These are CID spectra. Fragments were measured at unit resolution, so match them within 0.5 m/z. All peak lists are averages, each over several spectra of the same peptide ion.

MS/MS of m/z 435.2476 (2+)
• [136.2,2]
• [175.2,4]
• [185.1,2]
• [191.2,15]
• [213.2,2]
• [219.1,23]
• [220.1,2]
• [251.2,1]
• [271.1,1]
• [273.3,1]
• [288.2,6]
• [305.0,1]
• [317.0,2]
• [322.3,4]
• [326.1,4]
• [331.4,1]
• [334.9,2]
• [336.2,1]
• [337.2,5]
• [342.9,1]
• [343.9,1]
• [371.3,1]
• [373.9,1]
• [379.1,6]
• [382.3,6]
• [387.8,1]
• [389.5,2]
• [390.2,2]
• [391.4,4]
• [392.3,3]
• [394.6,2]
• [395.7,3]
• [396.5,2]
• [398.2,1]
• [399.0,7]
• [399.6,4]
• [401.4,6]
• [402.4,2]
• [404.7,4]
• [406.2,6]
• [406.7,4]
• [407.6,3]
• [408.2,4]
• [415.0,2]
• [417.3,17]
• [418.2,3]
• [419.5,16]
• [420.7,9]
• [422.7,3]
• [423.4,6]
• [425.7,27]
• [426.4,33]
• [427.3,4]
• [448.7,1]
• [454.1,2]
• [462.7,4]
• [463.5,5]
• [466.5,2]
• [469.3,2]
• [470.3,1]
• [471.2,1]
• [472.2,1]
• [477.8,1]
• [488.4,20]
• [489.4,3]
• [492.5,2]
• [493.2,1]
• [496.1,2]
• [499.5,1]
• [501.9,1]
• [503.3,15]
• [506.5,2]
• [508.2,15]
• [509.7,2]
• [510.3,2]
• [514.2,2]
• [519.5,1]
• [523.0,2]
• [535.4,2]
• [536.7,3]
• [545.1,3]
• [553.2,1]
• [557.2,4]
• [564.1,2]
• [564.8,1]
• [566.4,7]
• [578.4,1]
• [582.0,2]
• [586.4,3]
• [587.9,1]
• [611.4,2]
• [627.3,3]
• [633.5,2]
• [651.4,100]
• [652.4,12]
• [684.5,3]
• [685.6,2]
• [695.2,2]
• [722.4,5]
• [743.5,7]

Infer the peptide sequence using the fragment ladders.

The precursor, m/z 435.2476 with charge state 2+, has neutral mass 868.481 Da.

The y series goes from the C-terminus, and its starting value is water plus a proton (19.018):
y1 175.2: +156.2 = R
y2 288.2: +113.0 = L/I
y3 401.4: +113.2 = L/I
y4 488.4: +87.0 = S
y5 651.4: +163.0 = Y
y6 722.4: +71.0 = A
Interval from the last y ion to the full peptide (MH+): 147.1 = F

Reading the b ions from the N-terminus, with a proton (1.007) as the start:
b2 219.1: +218.1 = a gap that fits A + F, or A + M(+15.99), or C + D, or M + S (order open)
b3 382.3: +163.2 = Y
b4 469.3: +87.0 = S
From the last b ion to the whole peptide (MH+ - H2O): 382.2 = an unread stretch

Matched peptide: FAYSILR. Calculated mass: 868.481 Da. Note that the steps do not separate L from I.

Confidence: very strong
Annotation: y1 at 175.2 | a2 at 191.2 | b2 at 219.1 | y2 at 288.2 | b3 at 382.3 | y3 at 401.4 | prec-H2O++ at 426.4 | b4 at 469.3 | y4 at 488.4 | y4 iso1 at 489.4 | y5 at 651.4 | y5 iso1 at 652.4 | y6 at 722.4